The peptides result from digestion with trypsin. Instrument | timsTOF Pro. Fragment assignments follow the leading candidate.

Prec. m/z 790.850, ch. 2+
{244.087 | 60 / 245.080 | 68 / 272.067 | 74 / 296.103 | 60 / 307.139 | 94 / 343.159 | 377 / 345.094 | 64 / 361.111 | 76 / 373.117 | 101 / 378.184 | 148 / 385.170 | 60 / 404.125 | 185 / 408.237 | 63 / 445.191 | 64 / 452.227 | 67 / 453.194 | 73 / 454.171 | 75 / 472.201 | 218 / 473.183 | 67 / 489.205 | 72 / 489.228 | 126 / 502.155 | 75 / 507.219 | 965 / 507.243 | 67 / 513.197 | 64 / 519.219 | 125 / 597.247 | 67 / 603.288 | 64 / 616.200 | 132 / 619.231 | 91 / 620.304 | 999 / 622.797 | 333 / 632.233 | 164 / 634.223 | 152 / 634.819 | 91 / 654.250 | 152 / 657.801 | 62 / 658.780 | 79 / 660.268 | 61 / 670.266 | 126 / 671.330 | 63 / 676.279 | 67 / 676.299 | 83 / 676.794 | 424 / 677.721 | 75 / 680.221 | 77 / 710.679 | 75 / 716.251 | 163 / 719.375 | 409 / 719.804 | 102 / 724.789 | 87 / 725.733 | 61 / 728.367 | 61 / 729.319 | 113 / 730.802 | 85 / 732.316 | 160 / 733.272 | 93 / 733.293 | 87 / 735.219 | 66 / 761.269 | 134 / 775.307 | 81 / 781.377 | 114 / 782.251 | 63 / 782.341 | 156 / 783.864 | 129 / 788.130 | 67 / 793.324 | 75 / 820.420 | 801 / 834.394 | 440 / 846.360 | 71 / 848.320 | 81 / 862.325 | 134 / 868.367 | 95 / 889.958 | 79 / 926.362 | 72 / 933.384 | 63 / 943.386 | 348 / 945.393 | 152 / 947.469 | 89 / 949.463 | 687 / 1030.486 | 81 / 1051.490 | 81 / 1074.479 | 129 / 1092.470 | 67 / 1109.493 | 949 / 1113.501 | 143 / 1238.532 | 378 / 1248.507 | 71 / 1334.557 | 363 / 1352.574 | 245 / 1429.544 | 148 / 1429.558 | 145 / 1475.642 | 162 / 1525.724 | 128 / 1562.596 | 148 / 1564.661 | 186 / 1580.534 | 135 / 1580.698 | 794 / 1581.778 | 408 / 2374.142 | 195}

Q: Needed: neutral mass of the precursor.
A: The neutral mass is 1579.685 Da, from (m/z − 1.00728) × 2.

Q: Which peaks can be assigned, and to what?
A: 620.304 -> y(5) | 507.219 -> y(4) | 1109.493 -> y(9) | 820.420 -> y(7) | 949.463 -> y(8) | 676.794 -> y(11)²⁺ | 719.375 -> y(6) | 1238.532 -> y(10) | 343.159 -> b(3) | 1334.557 -> y(11)-H2O | 943.386 -> b(8)-H2O | 1352.574 -> y(11) | 472.201 -> b(4) | 404.125 -> int(NEC[Carbamidomethyl]) | 632.233 -> b(5) | 782.341 -> p-NH3²⁺ | 378.184 -> y(3) | 761.269 -> b(6) | 862.325 -> b(7) | 1074.479 -> b(9) | 307.139 -> y(2) | 489.205 -> y(4)-H2O | 1092.470 -> y(9)-NH3 | 603.288 -> y(5)-NH3

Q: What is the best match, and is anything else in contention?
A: DINEC[Carbamidomethyl]ETVLEAC[Carbamidomethyl]K, very high

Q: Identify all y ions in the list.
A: y2, y3, y4, y5, y6, y7, y8, y9, y10 and y11.